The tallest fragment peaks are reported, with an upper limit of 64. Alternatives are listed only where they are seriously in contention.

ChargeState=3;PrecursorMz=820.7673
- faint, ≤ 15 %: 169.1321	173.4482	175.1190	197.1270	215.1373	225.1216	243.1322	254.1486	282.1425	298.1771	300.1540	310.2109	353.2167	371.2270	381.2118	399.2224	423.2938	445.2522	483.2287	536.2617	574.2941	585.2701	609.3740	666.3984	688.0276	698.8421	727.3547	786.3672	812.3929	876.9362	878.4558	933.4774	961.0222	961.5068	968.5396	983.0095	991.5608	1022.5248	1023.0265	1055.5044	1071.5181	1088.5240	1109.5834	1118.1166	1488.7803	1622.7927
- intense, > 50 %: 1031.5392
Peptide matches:
1) ELGVPVLLWGPLDERPDENGVR [0.99]
Molecular formula: C110H174N30O34 | Calculated mass: 2459.2809 Da | Explained intensity: 88% | Precursor neutral mass: 2459.280 Da
What each peak is:
internal-VP-CO	169.13
y1	175.12
internal-VP	197.13
a2	215.14
b2-H2O	225.12
b2	243.13
internal-GVP	254.15
b3-H2O	282.14
b3	300.15
internal-PVL	310.21
internal-GVPV	353.22
a4	371.23
b4-H2O	381.21
b4	399.22
internal-PVLL	423.29
y4	445.25
y9²⁺	536.26
y5	574.29
internal-PVLLW	609.37
internal-PVLLWG	666.40
y12²⁺	698.84
y13²⁺	727.35
y7	786.37
y15²⁺	876.94
y16²⁺	933.48
y17²⁺	983.01
y18-H2O²⁺	1022.52
y18-NH3²⁺	1023.03
y18²⁺	1031.54
y9	1071.52
y20²⁺	1109.58

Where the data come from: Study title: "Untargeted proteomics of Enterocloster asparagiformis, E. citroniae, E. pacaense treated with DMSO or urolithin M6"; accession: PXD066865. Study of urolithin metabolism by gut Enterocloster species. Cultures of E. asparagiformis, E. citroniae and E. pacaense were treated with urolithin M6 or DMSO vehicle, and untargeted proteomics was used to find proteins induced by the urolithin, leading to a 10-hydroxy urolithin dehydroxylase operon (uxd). Anaerobic cultures treated 4 h with 50 µM urolithin M6 or DMSO; cells pelleted, PBS-washed, sonicated in Tris/NaCl lysis buffer with protease inhibitors; soluble proteins analysed by untargeted LC-MS/MS on an Orbitrap Fusion. Sample conditions: material: cell lysate; treatment: vehicle (DMSO); time: 4 h. The digesting enzyme was trypsin. Note that the instrument was Orbitrap Fusion.